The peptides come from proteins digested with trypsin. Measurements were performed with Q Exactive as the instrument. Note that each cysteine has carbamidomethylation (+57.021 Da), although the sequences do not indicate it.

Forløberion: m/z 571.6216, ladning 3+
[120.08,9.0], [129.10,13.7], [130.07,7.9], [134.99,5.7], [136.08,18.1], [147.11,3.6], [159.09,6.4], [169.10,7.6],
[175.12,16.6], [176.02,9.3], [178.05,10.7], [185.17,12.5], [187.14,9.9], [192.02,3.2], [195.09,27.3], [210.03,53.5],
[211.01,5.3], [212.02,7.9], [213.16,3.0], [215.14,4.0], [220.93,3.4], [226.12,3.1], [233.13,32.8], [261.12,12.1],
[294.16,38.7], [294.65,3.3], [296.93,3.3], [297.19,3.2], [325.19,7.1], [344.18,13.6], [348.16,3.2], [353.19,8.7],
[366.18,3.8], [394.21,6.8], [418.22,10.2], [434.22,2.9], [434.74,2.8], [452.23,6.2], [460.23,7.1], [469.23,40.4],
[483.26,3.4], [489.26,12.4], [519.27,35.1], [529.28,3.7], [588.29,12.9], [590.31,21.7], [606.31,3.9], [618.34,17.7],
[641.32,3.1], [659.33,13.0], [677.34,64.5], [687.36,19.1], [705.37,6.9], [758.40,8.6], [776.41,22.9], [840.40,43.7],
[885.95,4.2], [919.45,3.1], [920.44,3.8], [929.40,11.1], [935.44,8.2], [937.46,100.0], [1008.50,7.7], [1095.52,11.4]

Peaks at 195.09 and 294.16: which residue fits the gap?
Observed 99.07, residue mass 99.07, matched to valine (V).

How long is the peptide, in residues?
17 residues.

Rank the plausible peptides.
GHVPGAVSAPYSTAGWR - 99%

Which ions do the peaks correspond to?
y1 175.12 | y3 418.22 | y4 489.26 | y5 590.31 | y6 677.34 | y7 840.40 | y8 937.46 | y8(2+) 469.23 | y9 1008.50 | y10 1095.52 | b2 195.09 | b3 294.16 | b6 519.27 | b7 618.34 | b8 705.37 | b8(2+) 353.19 | b9 776.41 | y6-H2O 659.33 | y8-H2O 919.45 | y8-NH3 920.44 | y8-H2O(2+) 460.23 | b8-H2O 687.36 | b8-H2O(2+) 344.18 | b9-H2O 758.40 | int. AP 169.10 | int. PGA 226.12 | int. PY-CO 233.13 | int. PY 261.12 | int. VPGA 325.19 | int. PYS 348.16 | int. PGAVSA 483.26 | imm Y 136.08 | imm W 159.09